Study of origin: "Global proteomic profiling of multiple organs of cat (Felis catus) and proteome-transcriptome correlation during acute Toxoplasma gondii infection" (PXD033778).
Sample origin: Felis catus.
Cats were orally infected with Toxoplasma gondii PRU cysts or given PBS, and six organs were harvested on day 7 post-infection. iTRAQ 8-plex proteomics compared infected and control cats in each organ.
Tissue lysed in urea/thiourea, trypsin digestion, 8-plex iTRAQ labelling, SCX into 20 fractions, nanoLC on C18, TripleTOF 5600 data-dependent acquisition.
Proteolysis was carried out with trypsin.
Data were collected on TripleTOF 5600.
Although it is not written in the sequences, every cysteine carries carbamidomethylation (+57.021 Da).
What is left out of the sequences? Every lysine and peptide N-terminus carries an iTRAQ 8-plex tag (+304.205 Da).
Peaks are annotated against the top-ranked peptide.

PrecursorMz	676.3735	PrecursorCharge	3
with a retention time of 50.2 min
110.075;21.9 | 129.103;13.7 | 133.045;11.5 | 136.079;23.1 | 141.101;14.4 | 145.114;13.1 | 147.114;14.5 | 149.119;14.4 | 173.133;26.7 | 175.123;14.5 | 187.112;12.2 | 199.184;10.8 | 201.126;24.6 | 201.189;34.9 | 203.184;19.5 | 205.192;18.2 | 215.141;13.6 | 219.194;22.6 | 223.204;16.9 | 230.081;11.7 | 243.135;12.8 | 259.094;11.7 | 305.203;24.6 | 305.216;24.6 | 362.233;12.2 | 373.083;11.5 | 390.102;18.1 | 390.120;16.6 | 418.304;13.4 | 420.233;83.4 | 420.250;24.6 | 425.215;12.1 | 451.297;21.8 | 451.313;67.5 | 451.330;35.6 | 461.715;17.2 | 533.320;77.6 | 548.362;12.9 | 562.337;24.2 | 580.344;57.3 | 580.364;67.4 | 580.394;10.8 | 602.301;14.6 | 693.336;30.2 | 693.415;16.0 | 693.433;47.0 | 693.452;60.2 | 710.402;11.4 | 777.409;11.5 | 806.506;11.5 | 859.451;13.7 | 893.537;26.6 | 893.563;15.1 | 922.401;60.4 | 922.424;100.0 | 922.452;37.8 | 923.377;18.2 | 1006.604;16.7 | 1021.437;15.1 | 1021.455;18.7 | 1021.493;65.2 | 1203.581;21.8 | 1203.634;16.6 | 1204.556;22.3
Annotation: 420.233 b1 | 451.313 y1 | 533.320 b2 | 580.364 y2 | 693.452 y3 | 893.563 y5 | 922.424 b5 | 1021.493 b6 | 1203.581 b8-H2O
Plausible peptides:
* DICNDVLSLLEK (almost certain, 99%)
Modifications: only the fixed ones; Formula: C74[13C]14H151N21[15N]2O28S; Mass error: -12.0 ppm; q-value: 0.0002; Source protein: 14-3-3 domain-containing protein (YWHAZ, A0ABI7YZZ8); Protein positions: 92-103; Precursor neutral mass: 2026.099 Da